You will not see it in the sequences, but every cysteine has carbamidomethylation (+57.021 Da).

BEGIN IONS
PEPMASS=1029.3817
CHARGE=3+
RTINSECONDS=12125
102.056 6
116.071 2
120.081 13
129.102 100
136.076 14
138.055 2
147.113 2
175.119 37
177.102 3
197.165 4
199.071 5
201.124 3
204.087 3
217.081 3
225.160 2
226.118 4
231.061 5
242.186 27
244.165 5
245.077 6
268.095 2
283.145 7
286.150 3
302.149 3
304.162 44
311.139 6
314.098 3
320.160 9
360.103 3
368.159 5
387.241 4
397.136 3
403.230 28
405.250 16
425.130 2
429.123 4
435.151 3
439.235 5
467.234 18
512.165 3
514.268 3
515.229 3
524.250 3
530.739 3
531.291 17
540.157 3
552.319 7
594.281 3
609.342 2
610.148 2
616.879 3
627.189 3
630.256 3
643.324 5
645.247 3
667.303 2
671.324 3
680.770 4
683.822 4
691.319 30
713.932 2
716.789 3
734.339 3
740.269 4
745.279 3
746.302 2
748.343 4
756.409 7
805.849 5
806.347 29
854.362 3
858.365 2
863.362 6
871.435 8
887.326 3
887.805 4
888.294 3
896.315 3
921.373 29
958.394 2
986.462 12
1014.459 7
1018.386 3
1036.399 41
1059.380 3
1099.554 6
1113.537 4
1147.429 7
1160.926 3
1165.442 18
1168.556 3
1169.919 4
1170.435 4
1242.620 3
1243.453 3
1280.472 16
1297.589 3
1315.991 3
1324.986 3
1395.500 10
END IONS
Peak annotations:
ion	m/z
immonium E	102.056
immonium F	120.081
immonium Y	136.076
y1	175.119
internal ED-CO	217.081
b2-NH3	225.160
internal DD	231.061
b2	242.186
internal ED	245.077
internal YF-CO	283.145
y2-H2O	286.150
y2	304.162
internal YF	311.139
internal EDD	360.103
internal YFG	368.159
b3-H2O	387.241
y3	403.230
b3	405.250
internal GFDD	435.151
internal KYF	439.235
y4-NH3	514.268
internal YFGF	515.229
y4	531.291
b4	552.319
b5	609.342
y5	691.319
b6	756.409
y6	806.347
b7	871.435
y7	921.373
b8	986.462
y8-H2O	1018.386
y8	1036.399
b9	1099.554
y9-H2O	1147.429
y9	1165.442
y10	1280.472
y11	1395.500
ID: IKYFGFDDLS[Phospho]ES[Phospho]EDDEDDDCQVER
Assignment confidence: very high
Mods: phosphorylation on S10 and phosphorylation on S12; Chemical formula: C122H178N30O58P2S; Matched intensity: 60%; Cleavages seen: 19 of 23; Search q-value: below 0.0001; Organism: Homo sapiens; Order not fixed by the main ion series: I1-K2, S10-E13

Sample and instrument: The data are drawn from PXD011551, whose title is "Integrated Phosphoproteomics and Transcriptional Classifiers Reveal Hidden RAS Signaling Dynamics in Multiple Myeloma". Biological source: Homo sapiens. Conditions of this sample: health: multiple myeloma; strain: MM.1S; extract: phosphopeptide enrichment (Fe3+-IMAC). Peptides were produced with trypsin as the protease. Peptides were fragmented with HCD and the spectra were recorded on Q Exactive Plus.